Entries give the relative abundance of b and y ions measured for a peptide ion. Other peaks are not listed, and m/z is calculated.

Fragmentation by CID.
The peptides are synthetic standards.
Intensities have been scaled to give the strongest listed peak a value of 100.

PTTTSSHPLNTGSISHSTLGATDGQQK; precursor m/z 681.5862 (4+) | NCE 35
804.3846 ... 100.00 (y8+)
876.0950 ... 69.14 (y26+++)
659.6606 ... 59.52 (b20+++)
671.3396 ... 50.78 (y20+++)
460.2514 ... 45.19 (y4+)
901.4374 ... 42.41 (y18++)
712.3260 ... 40.55 (b7+)
665.3233 ... 39.16 (y13++)
1006.5058 ... 37.57 (y20++)
809.3788 ... 34.01 (b8+)
602.9587 ... 30.88 (b18+++)
569.2762 ... 30.00 (b17+++)
569.2804 ... 30.00 (b11++)
917.4687 ... 28.34 (y9+)
1018.5164 ... 22.41 (y10+)
540.2655 ... 20.96 (b16+++)
640.6534 ... 19.29 (b19+++)
575.2672 ... 17.70 (b6+)
575.2784 ... 17.70 (y5+)
844.4159 ... 17.64 (y17++)
793.8921 ... 17.07 (y16++)
747.3632 ... 16.77 (y7+)
1105.5483 ... 16.16 (y11+)
461.7351 ... 15.01 (b9++)
755.3645 ... 14.62 (b23+++)
903.9345 ... 14.07 (b18++)
988.9872 ... 11.63 (b20++)
1024.5059 ... 10.46 (b21++)
717.0222 ... 9.51 (b22+++)
717.0259 ... 9.51 (y21+++)
563.2797 ... 9.38 (y17+++)
621.8073 ... 8.86 (y12++)
957.9794 ... 8.76 (y19++)
676.3260 ... 7.64 (y6+)
960.4765 ... 7.55 (b19++)
553.2778 ... 7.51 (y11++)
746.0366 ... 7.50 (y22+++)
356.6667 ... 7.39 (b7++)
765.3813 ... 6.52 (y15++)
601.2940 ... 6.25 (y18+++)
922.4629 ... 5.83 (b9+)
405.1931 ... 5.65 (b8++)
518.7565 ... 5.48 (b10++)
721.8654 ... 5.04 (y14++)
597.7911 ... 5.01 (b12++)
402.6960 ... 4.54 (y8++)
741.3652 ... 4.21 (b15++)
443.8846 ... 3.78 (y13+++)
338.6667 ... 3.23 (y6++)
275.1714 ... 3.19 (y2+)
199.1077 ... 3.09 (b2+)
403.2299 ... 2.75 (y3+)
488.2351 ... 2.44 (b5+)
481.5793 ... 2.12 (y14+++)
300.1554 ... 1.78 (b3+)
774.3716 ... 1.72 (b24+++)
1242.6073 ... 1.59 (y12+)
1225.0831 ... 1.45 (b25++)
1394.6910 ... 1.31 (b14+)
1194.5750 ... 1.26 (b12+)
1263.1150 ... 1.15 (y25++)
374.1852 ... 0.97 (y7++)
288.1428 ... 0.97 (y5++)
1281.6069 ... 0.96 (b13+)
1036.5059 ... 0.92 (b10+)
1118.5513 ... 0.64 (y22++)
529.5972 ... 0.63 (y16+++)
202.1186 ... 0.48 (y3++)
1212.5911 ... 0.44 (y24++)
1161.0538 ... 0.29 (b24++)
1329.6393 ... 0.21 (y13+)
414.8740 ... 0.15 (y12+++)

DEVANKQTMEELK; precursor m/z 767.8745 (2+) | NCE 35
645.8397 ... 100.00 (y11++)
710.3610 ... 93.65 (y12++)
750.3702 ... 79.64 (y6+)
878.4288 ... 45.14 (y7+)
1120.5667 ... 38.87 (y9+)
596.3055 ... 34.86 (y10++)
1191.6038 ... 31.47 (y10+)
1006.5237 ... 28.93 (y8+)
1275.5521 ... 25.66 (b11+)
245.0768 ... 20.41 (b2+)
344.1452 ... 17.30 (b3+)
649.3225 ... 16.75 (y5+)
518.2820 ... 12.61 (y4+)
260.1969 ... 12.48 (y2+)
1388.6362 ... 12.42 (b12+)
785.3788 ... 11.05 (b7+)
694.8218 ... 10.85 (b12++)
560.7870 ... 10.45 (y9++)
1146.5095 ... 9.30 (b10+)
389.2395 ... 8.03 (y3+)
1017.4670 ... 7.22 (b9+)
886.4265 ... 6.81 (b8+)
415.1823 ... 5.51 (b4+)
657.3203 ... 5.20 (b6+)
529.2253 ... 4.91 (b5+)
503.7655 ... 4.79 (y8++)
573.7584 ... 4.39 (b10++)
1290.6722 ... 3.28 (y11+)
638.2797 ... 2.84 (b11++)
393.1931 ... 0.79 (b7++)
509.2371 ... 0.47 (b9++)
329.1638 ... 0.13 (b6++)

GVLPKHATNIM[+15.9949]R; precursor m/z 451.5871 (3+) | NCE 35
542.2900 ... 100.00 (y9++)
598.8320 ... 49.63 (y10++)
270.1812 ... 6.95 (b3+)
589.8212 ... 6.67 (b11++)
549.2814 ... 6.60 (y4+)
157.0972 ... 5.87 (b2+)
402.7400 ... 4.64 (b8++)
650.3290 ... 4.38 (y5+)
493.7636 ... 3.86 (y8++)
858.4250 ... 3.76 (y7+)
352.2161 ... 3.44 (b7++)
429.7162 ... 2.82 (y7++)
435.2384 ... 2.58 (y3+)
316.6976 ... 2.24 (b6++)
721.3661 ... 2.19 (y6+)
361.1867 ... 1.77 (y6++)
632.3879 ... 1.71 (b6+)
322.1544 ... 1.50 (y2+)
648.3663 ... 1.10 (y11++)
516.3035 ... 0.91 (b10++)
175.1190 ... 0.82 (y1+)
325.6682 ... 0.74 (y5++)
703.4250 ... 0.72 (b7+)
367.2340 ... 0.59 (b4+)
459.7614 ... 0.52 (b9++)
275.1443 ... 0.39 (y4++)
804.4727 ... 0.13 (b8+)
495.3289 ... 0.10 (b5+)
918.5156 ... 0.09 (b9+)
218.1228 ... 0.07 (y3++)
986.5200 ... 0.05 (y8+)
248.1681 ... 0.01 (b5++)

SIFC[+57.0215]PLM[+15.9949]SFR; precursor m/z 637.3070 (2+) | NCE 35
537.2490 ... 100.00 (y8++)
766.3916 ... 56.49 (y6+)
926.4222 ... 25.66 (y7+)
1073.4907 ... 11.40 (y8+)
463.7148 ... 10.22 (y7++)
508.2224 ... 8.77 (b4+)
348.1918 ... 6.28 (b3+)
409.2194 ... 5.40 (y3+)
865.3947 ... 3.32 (b7+)
556.2548 ... 2.94 (y4+)
605.2752 ... 2.89 (b5+)
201.1234 ... 2.76 (b2+)
1099.4951 ... 1.71 (b9+)
718.3593 ... 1.57 (b6+)
322.1874 ... 1.23 (y2+)
383.6995 ... 1.03 (y6++)
669.3389 ... 0.97 (y5+)
952.4267 ... 0.91 (b8+)
593.7910 ... 0.85 (y9++)
335.1731 ... 0.09 (y5++)
1186.5747 ... 0.02 (y9+)

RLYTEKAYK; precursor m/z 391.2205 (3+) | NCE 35
381.2133 ... 100.00 (y3+)
513.2744 ... 68.07 (b8++)
433.2558 ... 59.57 (b3+)
370.2029 ... 55.62 (y6++)
663.3461 ... 55.13 (b5+)
534.3035 ... 39.38 (b4+)
431.7427 ... 39.14 (b7++)
310.1761 ... 37.23 (y2+)
509.3082 ... 34.55 (y4+)
270.1924 ... 30.59 (b2+)
147.1128 ... 30.15 (y1+)
255.1577 ... 21.03 (y4++)
638.3508 ... 13.73 (y5+)
791.4410 ... 8.61 (b6+)
739.3985 ... 7.12 (y6+)
451.7346 ... 5.68 (y7++)
319.6790 ... 5.02 (y5++)
508.2766 ... 4.66 (y8++)
396.2242 ... 3.58 (b6++)
267.6554 ... 2.81 (b4++)
332.1767 ... 2.04 (b5++)
862.4781 ... 1.94 (b7+)
217.1315 ... 1.20 (b3++)
902.4618 ... 0.90 (y7+)
191.1103 ... 0.44 (y3++)
1015.5459 ... 0.37 (y8+)
1025.5415 ... 0.09 (b8+)

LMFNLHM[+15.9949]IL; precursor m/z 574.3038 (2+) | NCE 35
517.7617 ... 100.00 (y8++)
508.7564 ... 81.30 (b8++)
903.4216 ... 31.76 (b7+)
903.4757 ... 31.76 (y7+)
452.2144 ... 20.54 (b7++)
452.2415 ... 20.54 (y7++)
245.1318 ... 13.55 (b2+)
245.1860 ... 13.55 (y2+)
529.2803 ... 11.00 (y4+)
756.3862 ... 9.63 (b6+)
756.4073 ... 9.63 (y6+)
1016.5056 ... 5.12 (b8+)
392.2002 ... 3.05 (b3+)
392.2214 ... 3.05 (y3+)
1034.5161 ... 2.54 (y8+)
642.3643 ... 1.77 (y5+)
619.3272 ... 1.52 (b5+)
506.2432 ... 0.70 (b4+)
265.1438 ... 0.31 (y4++)

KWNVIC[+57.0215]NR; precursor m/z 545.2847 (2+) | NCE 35
961.4672 ... 100.00 (y7+)
775.3879 ... 89.79 (y6+)
562.2766 ... 53.61 (y4+)
661.3450 ... 26.34 (y5+)
449.1925 ... 24.12 (y3+)
528.2929 ... 15.80 (b4+)
481.2373 ... 6.71 (y7++)
641.3770 ... 6.49 (b5+)
315.1815 ... 5.41 (b2+)
289.1619 ... 2.50 (y2+)
429.2245 ... 2.16 (b3+)
915.4506 ... 1.89 (b7+)
801.4076 ... 1.53 (b6+)
175.1190 ... 1.25 (y1+)
401.2074 ... 0.88 (b6++)
388.1976 ... 0.39 (y6++)
331.1761 ... 0.32 (y5++)

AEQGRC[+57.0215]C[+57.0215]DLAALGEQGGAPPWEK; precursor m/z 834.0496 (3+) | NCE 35
922.9044 ... 100.00 (b18++)
656.3402 ... 61.28 (y5+)
1112.9967 ... 10.30 (b21++)
673.3030 ... 9.21 (b12++)
887.3858 ... 7.29 (b17++)
766.3350 ... 6.56 (b14++)
858.8751 ... 6.35 (b16++)
1155.5430 ... 6.05 (y11+)
616.7610 ... 5.85 (b11++)
727.3774 ... 5.85 (y6+)
784.3988 ... 5.78 (y7+)
1177.5181 ... 5.33 (b22++)
969.4789 ... 5.02 (y9+)
841.4203 ... 3.78 (y8+)
701.8137 ... 3.35 (b13++)
462.2347 ... 3.04 (y3+)
1086.5017 ... 2.86 (y20++)
702.2988 ... 2.16 (b6+)
971.4307 ... 2.09 (b19++)
762.3963 ... 1.93 (y15++)
1098.5215 ... 1.89 (y10+)
1161.4775 ... 1.84 (b10+)
670.3357 ... 1.72 (y13++)
559.2875 ... 1.71 (y4+)
581.2424 ... 1.68 (b10++)
1345.5988 ... 1.62 (b12+)
1232.5146 ... 1.53 (b11+)
1090.4404 ... 1.30 (b9+)
705.8542 ... 1.25 (y14++)
977.3564 ... 1.12 (b8+)
634.8171 ... 1.09 (y12++)
276.1554 ... 0.95 (y2+)
1339.6641 ... 0.87 (y13+)
862.3294 ... 0.79 (b7+)
329.1456 ... 0.78 (b3+)
578.2751 ... 0.78 (y11++)
1268.6270 ... 0.72 (y12+)
899.9250 ... 0.70 (y17++)
545.7239 ... 0.61 (b9++)
489.1818 ... 0.59 (b8++)
1402.6202 ... 0.59 (b13+)
485.2431 ... 0.58 (y9++)
542.2681 ... 0.51 (b5+)
1150.5310 ... 0.44 (y21++)
1531.6628 ... 0.42 (b14+)
386.1670 ... 0.29 (b4+)
364.1923 ... 0.26 (y6++)
1523.7853 ... 0.23 (y15+)
1410.7012 ... 0.22 (y14+)
280.1474 ... 0.15 (y4++)
421.2138 ... 0.10 (y8++)
1844.8014 ... 0.09 (b18+)
1659.7213 ... 0.04 (b15+)

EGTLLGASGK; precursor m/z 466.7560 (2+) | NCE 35
419.2249 ... 100.00 (y5+)
532.3090 ... 23.78 (y6+)
291.1663 ... 15.49 (y3+)
362.2034 ... 10.89 (y4+)
729.3777 ... 6.09 (b8+)
514.2871 ... 5.52 (b5+)
571.3086 ... 4.98 (b6+)
746.4407 ... 4.37 (y8+)
187.0713 ... 4.14 (b2+)
786.3992 ... 3.58 (b9+)
645.3930 ... 3.26 (y7+)
401.2031 ... 3.21 (b4+)
147.1128 ... 3.18 (y1+)
204.1343 ... 2.86 (y2+)
642.3457 ... 2.04 (b7+)
402.2347 ... 1.86 (y9++)
803.4622 ... 1.74 (y9+)
288.1190 ... 0.75 (b3+)
323.2001 ... 0.65 (y7++)
210.1161 ... 0.11 (y5++)

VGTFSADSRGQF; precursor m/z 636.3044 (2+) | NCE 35
867.3955 ... 100.00 (y8+)
553.7649 ... 73.14 (b11++)
780.3635 ... 63.23 (y7+)
709.3264 ... 56.79 (y6+)
594.2994 ... 38.77 (y5+)
1014.4639 ... 25.51 (y9+)
921.4424 ... 24.74 (b9+)
558.2595 ... 21.28 (y10++)
507.2674 ... 19.01 (y4+)
507.7356 ... 19.01 (y9++)
678.3093 ... 15.44 (b7+)
563.2824 ... 9.08 (b6+)
258.1448 ... 8.75 (b3+)
978.4639 ... 7.66 (b10+)
586.7702 ... 7.20 (y11++)
405.2133 ... 6.10 (b4+)
489.7356 ... 5.78 (b10++)
492.2453 ... 4.83 (b5+)
1106.5225 ... 4.69 (b11+)
351.1663 ... 4.32 (y3+)
1172.5331 ... 3.58 (y11+)
765.3414 ... 2.56 (b8+)
1115.5116 ... 2.47 (y10+)
461.2249 ... 1.50 (b9++)
294.1448 ... 1.45 (y2+)
434.2014 ... 1.21 (y8++)
355.1668 ... 0.26 (y6++)